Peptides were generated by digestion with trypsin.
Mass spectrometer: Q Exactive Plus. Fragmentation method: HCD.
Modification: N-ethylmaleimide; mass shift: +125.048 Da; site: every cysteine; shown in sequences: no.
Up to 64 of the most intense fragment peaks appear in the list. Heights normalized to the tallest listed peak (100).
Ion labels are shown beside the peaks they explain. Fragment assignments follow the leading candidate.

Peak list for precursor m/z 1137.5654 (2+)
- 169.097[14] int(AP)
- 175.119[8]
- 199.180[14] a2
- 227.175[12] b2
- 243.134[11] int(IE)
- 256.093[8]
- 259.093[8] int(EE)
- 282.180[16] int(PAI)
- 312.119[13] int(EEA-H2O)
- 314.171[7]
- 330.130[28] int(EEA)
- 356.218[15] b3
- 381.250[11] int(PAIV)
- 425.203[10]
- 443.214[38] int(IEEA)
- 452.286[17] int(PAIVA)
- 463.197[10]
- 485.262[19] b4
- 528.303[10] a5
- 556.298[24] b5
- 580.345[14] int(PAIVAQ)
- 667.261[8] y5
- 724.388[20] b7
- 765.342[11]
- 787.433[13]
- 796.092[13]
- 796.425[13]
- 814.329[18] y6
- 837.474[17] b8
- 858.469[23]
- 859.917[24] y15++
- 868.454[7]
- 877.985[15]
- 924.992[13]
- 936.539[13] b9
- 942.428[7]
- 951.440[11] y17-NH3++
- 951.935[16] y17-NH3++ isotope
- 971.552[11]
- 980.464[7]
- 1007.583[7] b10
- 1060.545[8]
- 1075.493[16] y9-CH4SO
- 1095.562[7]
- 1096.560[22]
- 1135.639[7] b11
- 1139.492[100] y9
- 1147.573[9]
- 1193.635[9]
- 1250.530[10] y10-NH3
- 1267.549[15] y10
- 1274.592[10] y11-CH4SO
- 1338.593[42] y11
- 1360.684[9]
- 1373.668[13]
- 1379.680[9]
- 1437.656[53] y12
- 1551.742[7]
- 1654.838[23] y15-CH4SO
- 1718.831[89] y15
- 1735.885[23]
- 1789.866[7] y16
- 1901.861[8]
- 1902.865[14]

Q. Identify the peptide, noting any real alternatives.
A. IIEEAPAIVAQPEVFEDM(+15.99)EK [0.99]

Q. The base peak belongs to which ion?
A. You are looking at y9 at m/z 1139.492, which corresponds to the last 9 residues (PEVFEDMEK), charge 1+.